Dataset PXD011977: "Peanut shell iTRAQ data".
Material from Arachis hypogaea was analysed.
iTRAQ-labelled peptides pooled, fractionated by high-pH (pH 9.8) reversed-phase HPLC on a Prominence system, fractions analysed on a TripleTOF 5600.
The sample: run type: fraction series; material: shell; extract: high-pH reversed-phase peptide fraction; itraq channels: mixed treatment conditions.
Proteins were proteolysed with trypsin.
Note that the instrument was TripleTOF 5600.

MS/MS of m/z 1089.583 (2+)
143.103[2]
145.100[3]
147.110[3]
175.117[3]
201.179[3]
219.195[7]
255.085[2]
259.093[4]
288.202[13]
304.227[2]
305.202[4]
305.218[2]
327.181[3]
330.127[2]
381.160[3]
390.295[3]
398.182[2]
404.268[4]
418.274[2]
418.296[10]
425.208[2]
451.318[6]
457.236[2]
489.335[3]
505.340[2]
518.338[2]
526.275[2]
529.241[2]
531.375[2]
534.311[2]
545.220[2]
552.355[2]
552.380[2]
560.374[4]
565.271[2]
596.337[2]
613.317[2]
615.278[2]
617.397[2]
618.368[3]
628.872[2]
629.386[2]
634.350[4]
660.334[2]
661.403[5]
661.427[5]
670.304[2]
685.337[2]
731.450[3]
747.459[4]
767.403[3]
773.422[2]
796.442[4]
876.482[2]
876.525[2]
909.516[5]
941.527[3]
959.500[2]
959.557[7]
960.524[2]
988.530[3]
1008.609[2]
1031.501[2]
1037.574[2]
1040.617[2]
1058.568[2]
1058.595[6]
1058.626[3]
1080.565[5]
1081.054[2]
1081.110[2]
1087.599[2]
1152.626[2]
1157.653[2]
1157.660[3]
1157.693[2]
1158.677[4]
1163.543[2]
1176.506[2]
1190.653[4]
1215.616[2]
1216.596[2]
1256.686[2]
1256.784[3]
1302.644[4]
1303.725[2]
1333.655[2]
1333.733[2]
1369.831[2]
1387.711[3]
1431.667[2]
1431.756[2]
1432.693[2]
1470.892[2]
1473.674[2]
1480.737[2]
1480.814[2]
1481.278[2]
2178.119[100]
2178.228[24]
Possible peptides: {"[+304.2054]-ISELESQVSQLQEDLR": "90%"}
Molecular formula: C85[13C]7H156N25[15N]O34 | Calculated mass: 2177.1482 Da | Matched intensity: 15% | Bonds covered: 9 of 15 | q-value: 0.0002 | Neutral mass: 2177.151 Da | Stretches of unproven order: S2-L4, Q7-V8, S9-Q10, Q12-D14
Assignments:
* 288.20 = y2
* 418.30 = b1
* 1080.57 = prec-H2O++
* 1190.65 = b8
* 1302.64 = y11
* 747.46 = b4
* 390.30 = a1
* 175.12 = y1
* 1387.71 = b10-H2O
* 660.33 = y5
* 1081.05 = prec-NH3++
* 773.42 = y6
* 1215.62 = y10
* 876.48 = b5